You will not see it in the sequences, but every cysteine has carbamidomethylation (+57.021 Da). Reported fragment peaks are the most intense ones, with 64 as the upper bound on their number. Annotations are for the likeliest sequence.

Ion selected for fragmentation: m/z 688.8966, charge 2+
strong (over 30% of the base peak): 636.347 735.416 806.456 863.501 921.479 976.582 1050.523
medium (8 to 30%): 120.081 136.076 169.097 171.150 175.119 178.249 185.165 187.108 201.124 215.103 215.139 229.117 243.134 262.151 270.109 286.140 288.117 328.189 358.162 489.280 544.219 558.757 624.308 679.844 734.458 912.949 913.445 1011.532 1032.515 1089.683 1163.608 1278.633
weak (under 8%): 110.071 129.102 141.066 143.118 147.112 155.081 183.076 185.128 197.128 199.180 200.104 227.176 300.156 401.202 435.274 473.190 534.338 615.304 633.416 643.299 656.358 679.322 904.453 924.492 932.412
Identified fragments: y8 (976.582), y7 (863.501), y6 (734.458), y1 (175.119), b3-H2O (270.109), b3 (288.117), imm. F (120.081), y9 (1089.683), y4 (534.338), b9-H2O (924.492), y3 (435.274), b2-H2O (141.066), y5 (633.416), b4 (401.202)
First choice: ASEILETVVFIR [50%] / ASEILETVVFLR [50%]
I/L variants: identical fragment masses.
Looks chimeric with: VDLEDAVFNISR (2+), giving b2 (215.103), y2 (262.151), b3 (328.189), y4 (489.280), y5 (636.347), b6 (643.299), y6 (735.416), y7 (806.456), y8 (921.479), y9 (1050.523), y10 (1163.608), y11 (1278.633)

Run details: Material from Moorella thermoacetica ATCC 39073 was analysed. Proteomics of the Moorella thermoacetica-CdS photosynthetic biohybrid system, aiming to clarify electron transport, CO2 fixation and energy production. Sample conditions: strain: ATCC 39073. Digestion was done with trypsin. The mass spectrometer used was Orbitrap Fusion Lumos, with HCD as the fragmentation method.